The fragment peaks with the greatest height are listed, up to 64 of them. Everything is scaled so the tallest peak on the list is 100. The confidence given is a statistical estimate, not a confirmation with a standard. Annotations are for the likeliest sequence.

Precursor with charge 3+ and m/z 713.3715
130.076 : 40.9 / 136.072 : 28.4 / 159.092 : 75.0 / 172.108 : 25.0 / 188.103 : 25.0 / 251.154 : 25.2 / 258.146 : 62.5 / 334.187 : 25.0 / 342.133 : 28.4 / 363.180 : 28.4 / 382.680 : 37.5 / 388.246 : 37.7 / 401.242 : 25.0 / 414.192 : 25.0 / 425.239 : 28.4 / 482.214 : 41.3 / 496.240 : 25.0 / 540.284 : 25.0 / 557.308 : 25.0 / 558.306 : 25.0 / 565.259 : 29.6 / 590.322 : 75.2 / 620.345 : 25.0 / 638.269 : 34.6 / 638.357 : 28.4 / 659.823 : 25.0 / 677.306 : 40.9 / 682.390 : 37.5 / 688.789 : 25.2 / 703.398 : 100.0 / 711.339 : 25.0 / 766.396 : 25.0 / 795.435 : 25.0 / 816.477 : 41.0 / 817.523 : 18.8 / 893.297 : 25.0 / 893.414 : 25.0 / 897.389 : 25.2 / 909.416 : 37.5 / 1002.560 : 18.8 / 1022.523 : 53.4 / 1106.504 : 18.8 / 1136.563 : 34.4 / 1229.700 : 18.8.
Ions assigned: 590.322 [y5], 703.398 [y6], 816.477 [y7], 1002.560 [y8], 1229.700 [y10], 909.416 [b9], 1022.523 [b10], 1136.563 [b11], 258.146 [y2-NH3], 172.108 [a2], 496.240 [int PSDPV], 159.092 [imm W]
Best hit: QAPSDPVS(+27.99)VLNWLLSDLQK
Assignment confidence: 15%
Other possibilities: QAPS(+27.99)DPVSVLNWLLSDLQK, 15%; (+27.99)-QAPSDPVSVLNWLLSDLQK, 10%; other, 60%
The peaks do not settle the modification site.

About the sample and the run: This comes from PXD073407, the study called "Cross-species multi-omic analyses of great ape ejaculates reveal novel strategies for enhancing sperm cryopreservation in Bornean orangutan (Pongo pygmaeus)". Species in the dataset: Pan troglodytes and Pongo pygmaeus. Sample conditions: material: sperm cells. Protein digestion was performed with trypsin. Spectra were acquired on Orbitrap Fusion.